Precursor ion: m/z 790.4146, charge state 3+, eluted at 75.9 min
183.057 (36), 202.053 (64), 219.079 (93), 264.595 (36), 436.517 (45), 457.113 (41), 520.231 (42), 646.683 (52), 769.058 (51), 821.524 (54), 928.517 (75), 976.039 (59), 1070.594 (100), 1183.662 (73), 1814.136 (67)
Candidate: AM(ox)ISPDEALEIIGEIKEELPR - tentative, 60%
Neutral mass: 2368.222 Da
Peak annotations:
1070.59  y9
1183.66  y10 +I
976.04  y17++
219.08  b2 +AM(ox)

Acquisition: The study's record names Anaerostipes caccae and Pseudoramibacter alactolyticus. The sample: material: cells; time: mid-exponential phase. Digestion was done with trypsin. MS instrument: Q Exactive | fragmentation: HCD.